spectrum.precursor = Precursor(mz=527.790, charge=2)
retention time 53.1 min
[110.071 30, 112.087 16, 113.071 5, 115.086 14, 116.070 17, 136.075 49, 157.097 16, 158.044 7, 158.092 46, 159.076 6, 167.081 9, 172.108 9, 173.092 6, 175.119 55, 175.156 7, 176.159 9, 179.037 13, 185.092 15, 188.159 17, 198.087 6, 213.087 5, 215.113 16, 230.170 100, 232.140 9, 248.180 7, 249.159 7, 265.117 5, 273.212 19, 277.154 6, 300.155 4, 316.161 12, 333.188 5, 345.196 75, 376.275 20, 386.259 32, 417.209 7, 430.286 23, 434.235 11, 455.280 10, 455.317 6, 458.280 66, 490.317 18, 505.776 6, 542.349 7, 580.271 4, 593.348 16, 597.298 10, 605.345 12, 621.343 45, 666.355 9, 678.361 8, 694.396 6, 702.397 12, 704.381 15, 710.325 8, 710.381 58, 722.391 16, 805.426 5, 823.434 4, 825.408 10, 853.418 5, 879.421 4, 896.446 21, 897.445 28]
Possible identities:
  (+229.16)-DLYTTGR, confident, 99%
Molecular formula: C43[13C]4H76N11[15N]O15
Calculated monoisotopic mass: 1053.5658 Da
Share of listed intensity explained: 62%
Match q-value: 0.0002
Marked peaks:
- 230.170: cleaved tag
- 345.196: b1
- 458.280: b2
- 710.381: y6
- 175.119: y1
- 136.075: Y immonium
- 158.092: y1-NH3
- 621.343: b3
- 430.286: a2
- 593.348: a3
- 215.113: y2-NH3
- 112.087: R-NH3 immonium
- 722.391: b4
- 704.381: b4-H2O
- 316.161: y3-NH3
- 434.235: y4
- 597.298: y5
- 232.140: y2
- 417.209: y4-NH3
- 249.159: internal LY-CO
- 277.154: internal LY
- 694.396: a4
- 159.076: internal TG
- 333.188: y3
- 805.426: b5-H2O
- 265.117: internal YT
- 580.271: y5-NH3
- 823.434: b5

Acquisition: Origin (species): Homo sapiens. Digest: trypsin. Mass spectrometer: Q Exactive.